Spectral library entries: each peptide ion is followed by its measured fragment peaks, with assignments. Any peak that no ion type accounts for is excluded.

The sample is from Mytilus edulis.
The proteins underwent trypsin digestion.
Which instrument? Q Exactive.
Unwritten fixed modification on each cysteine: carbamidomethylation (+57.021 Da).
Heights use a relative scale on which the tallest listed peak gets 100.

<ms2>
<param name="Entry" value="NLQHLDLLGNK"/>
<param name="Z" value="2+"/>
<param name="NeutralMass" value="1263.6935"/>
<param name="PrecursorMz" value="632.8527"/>
<mzs>101.071 110.071 129.102 130.086 147.112 200.139 228.134 229.116 244.128 251.149 261.155 301.151 318.175 342.202 356.193 366.177 379.209 431.261 455.262 465.255 476.226 479.260 493.249 510.283 510.780 544.346 589.307 606.335 624.338 659.369 704.339 721.359 772.453 806.449 817.425 834.444 909.512 947.524 1004.552 1019.555 1020.549 1037.563</mzs>
<intensities>38 42 89 27 34 100 24 6 6 16 23 9 43 10 16 20 10 28 14 6 6 22 20 23 26 17 5 14 12 32 13 35 42 5 6 32 59 11 10 13 20 17</intensities>
<ann>"imm. Q" "imm. H" "y1-H2O" "y1-NH3" "y1" "a2" "b2" "internal LD" "y2-NH3" "internal HL" "y2" "y3-NH3" "y3" "internal LDL" "b3" "internal HLD" "internal LQH" "y4" "y8²⁺" "b8-H2O²⁺" "b4-NH3" "internal HLDL" "b4" "y9-H2O²⁺" "y9-NH3²⁺" "y5" "b5-NH3" "b5" "prec-NH3²⁺" "y6" "b6-NH3" "b6" "y7" "a7" "b7-NH3" "b7" "y8" "b8" "b9" "y9-H2O" "y9-NH3" "y9"</ann>
</ms2>
P(correct): 99%

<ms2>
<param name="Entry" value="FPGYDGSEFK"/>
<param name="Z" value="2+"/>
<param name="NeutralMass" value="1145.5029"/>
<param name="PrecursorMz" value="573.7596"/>
<mzs>84.045 84.081 102.055 120.081 127.086 129.102 130.086 136.075 147.112 155.081 217.133 245.128 276.168 294.180 318.144 405.213 433.170 500.223 567.275 682.301 845.365 884.374 902.385 999.436</mzs>
<intensities>12 37 10 100 5 35 16 41 27 15 11 6 5 21 6 4 9 40 17 19 14 3 52 17</intensities>
<ann>"imm. E-H2O" "imm. K-NH3" "imm. E" "imm. F" "internal PG-CO" "y1-H2O" "y1-NH3" "imm. Y" "y1" "internal PG" "a2" "b2" "y2-H2O" "y2" "internal PGY" "y3-H2O" "internal PGYD" "y9²⁺" "y5" "y6" "y7" "y8-H2O" "y8" "y9"</ann>
</ms2>
P(correct): 99%

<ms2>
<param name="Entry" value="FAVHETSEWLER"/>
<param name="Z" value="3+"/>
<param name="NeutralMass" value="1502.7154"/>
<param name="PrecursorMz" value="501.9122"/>
<mzs>110.071 120.081 158.092 159.091 175.118 191.117 215.138 219.112 237.133 239.114 243.133 249.098 267.108 287.134 293.651 304.161 308.170 366.177 417.245 427.245 455.243 584.289 593.776 603.323 685.329 714.357 732.369 754.346 819.394 901.400 902.426 920.448 1031.472 1049.489</mzs>
<intensities>54 100 5 53 37 14 6 5 12 6 6 7 17 8 8 23 8 6 49 6 7 10 11 43 5 6 11 8 10 6 5 12 5 15</intensities>
<ann>"imm. H" "imm. F" "y1-NH3" "imm. W" "y1" "a2" "internal LE-CO" "b2" "internal VH" "internal HE-CO" "internal LE" "internal HE-H2O" "internal HE" "y2-NH3" "y4-NH3²⁺" "y2" "internal AVH" "internal VHE" "y3" "a4" "b4" "b5" "y9²⁺" "y4" "b6" "y5-H2O" "y5" "b7-H2O" "y6" "b8" "y7-H2O" "y7" "y8-H2O" "y8"</ann>
</ms2>
P(correct): 99%

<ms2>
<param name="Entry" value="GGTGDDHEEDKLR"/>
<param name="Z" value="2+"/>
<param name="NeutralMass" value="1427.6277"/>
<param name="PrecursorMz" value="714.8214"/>
<mzs>110.071 115.050 158.092 175.119 198.087 253.093 288.201 370.134 416.296 463.737 485.164 512.245 512.742 521.250 531.324 578.771 607.274 612.232 640.232 648.791 649.289 657.797 660.369 686.305 705.817 769.271 771.402 789.409 898.320 926.463 1013.341 1041.484 1141.427 1156.524 1213.530 1236.502</mzs>
<intensities>60 8 7 60 7 9 7 7 96 75 6 7 7 30 20 10 40 20 23 9 10 36 65 9 100 23 8 83 7 73 34 24 7 7 25 7</intensities>
<ann>"imm. H" "b2" "y1-NH3" "y1" "b3-H2O" "internal DH" "y2" "b5-H2O" "y3" "y7²⁺" "b6-H2O" "y8-H2O²⁺" "y8-NH3²⁺" "y8²⁺" "y4" "y9²⁺" "y10²⁺" "a7" "b7" "y11-H2O²⁺" "y11-NH3²⁺" "y11²⁺" "y5" "y12²⁺" "prec-H2O²⁺" "b8" "y6-H2O" "y6" "b9" "y7" "b10" "y8" "b11" "y9" "y10" "b12-H2O"</ann>
</ms2>
P(correct): 99%

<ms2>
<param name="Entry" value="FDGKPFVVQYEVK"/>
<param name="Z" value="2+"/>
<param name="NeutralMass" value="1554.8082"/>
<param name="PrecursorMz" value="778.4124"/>
<mzs>120.081 129.102 130.086 136.076 147.112 186.123 217.133 228.134 235.107 245.128 246.180 263.102 292.129 293.111 301.150 320.123 327.201 344.196 357.212 375.223 391.196 392.182 421.171 430.204 443.264 448.216 520.237 538.286 545.270 554.804 571.322 648.331 649.318 666.346 692.333 734.386 765.411 791.406 890.466 1011.550 1018.527 1090.591 1108.601 1310.640</mzs>
<intensities>16 83 7 7 9 55 11 9 7 23 13 11 3 6 8 7 3 27 4 3 3 3 5 7 13 4 8 14 3 8 13 4 6 12 3 9 21 7 4 10 6 3 100 3</intensities>
<ann>"imm. F" "y1-H2O" "y1-NH3" "imm. Y" "y1" "internal GK" "internal PF-CO" "internal VQ" "a2" "internal PF" "y2" "b2" "a3" "internal YE" "internal DGK" "b3" "internal VVQ" "internal PFV" "y3-H2O" "y3" "internal VQY" "internal YEV" "internal QYE" "b4-H2O" "internal PFVV" "b4" "internal VQYE" "y4" "b5" "y9²⁺" "internal PFVVQ" "y5-H2O" "y5-NH3" "y5" "b6" "internal PFVVQY" "y6" "b7" "b8" "y8" "b9" "y9-H2O" "y9" "b11"</ann>
</ms2>
P(correct): 99%